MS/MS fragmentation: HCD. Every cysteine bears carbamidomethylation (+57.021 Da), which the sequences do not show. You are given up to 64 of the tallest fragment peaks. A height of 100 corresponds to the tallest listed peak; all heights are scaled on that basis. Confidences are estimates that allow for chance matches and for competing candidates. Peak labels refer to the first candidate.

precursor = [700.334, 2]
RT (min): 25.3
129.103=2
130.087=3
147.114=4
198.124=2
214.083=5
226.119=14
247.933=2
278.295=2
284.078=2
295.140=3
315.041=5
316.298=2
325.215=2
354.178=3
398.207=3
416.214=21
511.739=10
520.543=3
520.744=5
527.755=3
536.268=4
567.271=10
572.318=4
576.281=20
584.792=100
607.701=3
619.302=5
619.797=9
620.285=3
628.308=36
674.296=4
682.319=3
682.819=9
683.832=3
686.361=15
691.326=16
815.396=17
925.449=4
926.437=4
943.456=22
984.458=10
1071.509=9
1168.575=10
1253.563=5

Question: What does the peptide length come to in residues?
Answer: 13 amino acid residues.

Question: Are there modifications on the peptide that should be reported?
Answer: No, nothing to report.

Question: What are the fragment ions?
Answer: {"y1-H2O": 129.103, "y1-NH3": 130.087, "y1": 147.114, "int. PQ-CO": 198.124, "b3-H2O": 214.083, "int. PQ": 226.119, "int. PQQ": 354.178, "y4-H2O": 398.207, "y4": 416.214, "y9-NH3²⁺": 527.755, "y9²⁺": 536.268, "y5": 572.318, "y10-NH3²⁺": 576.281, "y10²⁺": 584.792, "y11-H2O²⁺": 619.302, "y11-NH3²⁺": 619.797, "y11²⁺": 628.308, "y6": 686.361, "precursor-H2O²⁺": 691.326, "y7": 815.396, "y8-H2O": 925.449, "y8-NH3": 926.437, "y8": 943.456, "b9": 984.458, "y9": 1071.509, "y10": 1168.575, "b12": 1253.563}

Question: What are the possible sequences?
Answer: GSSPQQENRPGDK [0.99]

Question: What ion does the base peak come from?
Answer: m/z 584.792, ion y10²⁺, the last 10 residues (PQQENRPGDK), charge 2+.

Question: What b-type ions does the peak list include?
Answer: b9 and b12.

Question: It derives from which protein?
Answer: Prickle-like protein 4 (PRICKLE4, Q2TBC4), residues 264 to 276.